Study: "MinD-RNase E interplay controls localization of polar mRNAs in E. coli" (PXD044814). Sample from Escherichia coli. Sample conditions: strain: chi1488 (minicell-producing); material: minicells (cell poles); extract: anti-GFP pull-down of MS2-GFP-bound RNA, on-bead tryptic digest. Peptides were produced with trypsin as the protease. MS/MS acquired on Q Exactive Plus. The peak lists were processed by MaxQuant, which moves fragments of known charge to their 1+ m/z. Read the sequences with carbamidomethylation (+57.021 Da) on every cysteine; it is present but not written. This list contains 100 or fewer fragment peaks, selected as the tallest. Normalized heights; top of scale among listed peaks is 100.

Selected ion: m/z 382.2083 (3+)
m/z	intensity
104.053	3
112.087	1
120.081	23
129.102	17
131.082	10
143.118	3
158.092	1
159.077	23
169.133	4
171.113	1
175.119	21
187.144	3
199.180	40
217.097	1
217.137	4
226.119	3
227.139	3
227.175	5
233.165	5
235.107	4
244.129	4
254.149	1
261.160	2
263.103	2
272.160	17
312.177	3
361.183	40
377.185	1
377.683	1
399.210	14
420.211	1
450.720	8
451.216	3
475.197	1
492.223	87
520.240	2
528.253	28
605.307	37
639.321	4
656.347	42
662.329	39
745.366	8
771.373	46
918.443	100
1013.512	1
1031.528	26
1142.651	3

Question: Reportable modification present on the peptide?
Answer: No, there is none to report.

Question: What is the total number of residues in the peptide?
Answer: Residues: 9.

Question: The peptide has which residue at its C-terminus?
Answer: R, that is, arginine.

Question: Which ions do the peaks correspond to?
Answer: 112.087 -> Imm-R-17; 120.081 -> Imm-F; 158.092 -> y1-17; 175.119 -> y1; 199.180 -> a2; 227.175 -> b2; 233.165 -> int. IF-28; 235.107 -> int. FD-28; 244.129 -> int. DK; 261.160 -> int. IF; 263.103 -> int. FD; 312.177 -> y2; 377.185 -> y6-18(2+); 399.210 -> y3; 450.720 -> y7-18(2+); 451.216 -> y7-17(2+); 520.240 -> int. FDKE; 528.253 -> y4; 639.321 -> y5-17; 656.347 -> y5; 771.373 -> y6; 918.443 -> y7; 1013.512 -> y8-18; 1031.528 -> y8

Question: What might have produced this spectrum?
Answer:
- LIFDKESHR | confident

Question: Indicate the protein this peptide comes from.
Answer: Dihydrolipoyl dehydrogenase (lpdA, P0A9P2), residues 399 to 407.

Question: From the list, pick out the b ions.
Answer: b2.